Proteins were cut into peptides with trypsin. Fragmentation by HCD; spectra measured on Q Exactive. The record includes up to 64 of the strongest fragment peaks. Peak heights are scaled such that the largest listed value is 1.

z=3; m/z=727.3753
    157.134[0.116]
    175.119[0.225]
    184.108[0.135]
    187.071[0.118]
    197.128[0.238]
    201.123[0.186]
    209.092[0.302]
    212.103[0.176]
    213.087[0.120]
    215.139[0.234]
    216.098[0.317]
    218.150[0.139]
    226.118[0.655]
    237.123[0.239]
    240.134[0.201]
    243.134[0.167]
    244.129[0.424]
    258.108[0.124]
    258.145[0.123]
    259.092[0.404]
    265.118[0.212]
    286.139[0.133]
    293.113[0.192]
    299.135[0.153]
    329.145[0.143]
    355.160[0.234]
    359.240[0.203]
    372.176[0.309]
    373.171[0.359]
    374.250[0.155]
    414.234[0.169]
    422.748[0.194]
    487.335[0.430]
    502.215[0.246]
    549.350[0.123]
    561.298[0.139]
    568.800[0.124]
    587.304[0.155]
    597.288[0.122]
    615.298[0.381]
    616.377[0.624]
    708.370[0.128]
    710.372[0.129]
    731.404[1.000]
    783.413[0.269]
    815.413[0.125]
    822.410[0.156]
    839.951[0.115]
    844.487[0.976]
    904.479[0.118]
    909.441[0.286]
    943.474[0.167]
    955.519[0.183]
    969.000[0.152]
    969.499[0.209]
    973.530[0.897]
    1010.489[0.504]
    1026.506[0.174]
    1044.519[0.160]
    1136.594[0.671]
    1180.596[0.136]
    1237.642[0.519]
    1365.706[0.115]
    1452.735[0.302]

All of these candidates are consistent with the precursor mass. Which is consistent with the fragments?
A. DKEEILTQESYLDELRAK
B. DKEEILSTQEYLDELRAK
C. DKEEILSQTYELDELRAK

Candidate C: DKEEILSQTYELDELRAK. Match counts for b and y ions: 16 for A, 21 for B and 24 for C.

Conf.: 99%
Peaks accounted for:
| m/z | ion |
|---|---|
| 201.123 | y2-NH3 |
| 215.139 | int EI-CO |
| 216.098 | int SQ |
| 218.150 | y2 |
| 226.118 | b2-H2O |
| 237.123 | int TY-CO |
| 240.134 | int KE-H2O |
| 243.134 | int EI |
| 244.129 | b2 |
| 258.145 | int KE |
| 259.092 | int EE |
| 265.118 | int TY |
| 293.113 | int YE |
| 355.160 | b3-H2O |
| 372.176 | int EEI |
| 373.171 | b3 |
| 374.250 | y3 |
| 414.234 | y7-NH3++ |
| 422.748 | y7++ |
| 487.335 | y4 |
| 502.215 | b4 |
| 568.800 | y9++ |
| 587.304 | a5 |
| 597.288 | b5-H2O |
| 615.298 | b5 |
| 616.377 | y5 |
| 710.372 | b6-H2O |
| 731.404 | y6 |
| 783.413 | y13++ |
| 815.413 | b7 |
| 839.951 | y14++ |
| 844.487 | y7 |
| 904.479 | y15++ |
| 943.474 | b8 |
| 955.519 | y8-H2O |
| 969.000 | y16++ |
| 969.499 | y16++ isotope |
| 973.530 | y8 |
| 1026.506 | b9-H2O |
| 1044.519 | b9 |
| 1136.594 | y9 |
| 1237.642 | y10 |
| 1365.706 | y11 |
| 1452.735 | y12 |